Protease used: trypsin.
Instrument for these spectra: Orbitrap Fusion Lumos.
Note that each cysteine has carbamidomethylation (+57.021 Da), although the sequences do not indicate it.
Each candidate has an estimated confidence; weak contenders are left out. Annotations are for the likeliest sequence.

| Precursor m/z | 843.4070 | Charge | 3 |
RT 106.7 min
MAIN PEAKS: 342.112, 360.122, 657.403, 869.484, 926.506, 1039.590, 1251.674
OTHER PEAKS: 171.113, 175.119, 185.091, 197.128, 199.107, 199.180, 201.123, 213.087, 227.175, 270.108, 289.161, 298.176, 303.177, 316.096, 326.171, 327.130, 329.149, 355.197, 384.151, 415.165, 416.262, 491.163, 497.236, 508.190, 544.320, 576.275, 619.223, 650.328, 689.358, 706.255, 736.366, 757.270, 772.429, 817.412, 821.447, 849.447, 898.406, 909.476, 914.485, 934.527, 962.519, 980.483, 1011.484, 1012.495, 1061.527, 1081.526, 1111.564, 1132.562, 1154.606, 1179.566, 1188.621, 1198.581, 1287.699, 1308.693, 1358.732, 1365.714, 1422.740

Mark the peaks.
171.113 is LG internal; 175.119 is y1; 185.091 is a2; 201.123 is SI internal; 213.087 is b2; 270.108 is GPD internal; 303.177 is y3; 326.171 is PDL internal; 327.130 is GGPD internal; 342.112 is b3-18; 360.122 is b3; 416.262 is y4; 491.163 is b4; 508.190 is TM[Oxidation]MQ internal; 544.320 is y5; 619.223 is b5; 657.403 is y6; 706.255 is b6; 772.429 is y7; 869.484 is y8; 909.476 is y9-17; 926.506 is y9; 1039.590 is y10; 1154.606 is y11; 1251.674 is y12; 1308.693 is y13; 1365.714 is y14; 1422.740 is y15

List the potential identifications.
{"[Gln->pyro-Glu]-QTM[Oxidation]MQSSISLGGGPDLGPDLQLGAR": "99%"}

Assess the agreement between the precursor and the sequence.
The computed m/z is 843.4088; the error is therefore -2.2 ppm.